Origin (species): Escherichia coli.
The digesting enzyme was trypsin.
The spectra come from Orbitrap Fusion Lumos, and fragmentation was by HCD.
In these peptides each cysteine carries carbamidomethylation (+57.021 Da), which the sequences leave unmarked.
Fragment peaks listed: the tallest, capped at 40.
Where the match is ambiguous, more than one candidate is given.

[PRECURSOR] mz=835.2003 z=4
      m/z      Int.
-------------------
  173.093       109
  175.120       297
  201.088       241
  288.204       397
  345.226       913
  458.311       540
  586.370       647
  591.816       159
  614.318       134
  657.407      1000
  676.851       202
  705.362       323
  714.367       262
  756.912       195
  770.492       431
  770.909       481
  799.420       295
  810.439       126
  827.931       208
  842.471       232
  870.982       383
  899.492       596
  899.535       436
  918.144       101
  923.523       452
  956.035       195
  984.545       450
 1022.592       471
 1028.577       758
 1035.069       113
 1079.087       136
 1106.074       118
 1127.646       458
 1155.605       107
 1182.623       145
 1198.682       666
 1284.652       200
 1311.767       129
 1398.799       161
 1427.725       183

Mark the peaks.
- 175.120: y1
- 288.204: y2
- 345.226: y3
- 458.311: y4
- 586.370: y5
- 657.407: y6
- 770.492: y7
- 899.535: y8
- 1028.577: y9
- 1127.646: y10
- 1198.682: y11
- 1311.767: y12
- 1398.799: y13
- 842.471: y16^2+
- 870.982: y17^2+
- 899.492: y18^2+
- 956.035: y19^2+
- 984.545: y20^2+
- 1035.069: y21^2+
- 756.912: y30^4+
- 201.088: b2
- 614.318: b6
- 810.439: b8
- 923.523: b9
- 1022.592: b10
- 1182.623: b11
- 591.816: b11^2+
- 1427.725: b14
- 714.367: b14^2+
- 770.909: b15^2+
- 799.420: b16^2+
- 827.931: b17^2+
- 1106.074: b23^2+
- 1155.605: b24^2+
- 1284.652: b26^2+
- 676.851: b13-18^2+
- 705.362: b14-18^2+
- 173.093: a2

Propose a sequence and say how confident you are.
AELDGKPVIVCSTGIGGPSTSIAVEELAQLGIR
Match probability: 99%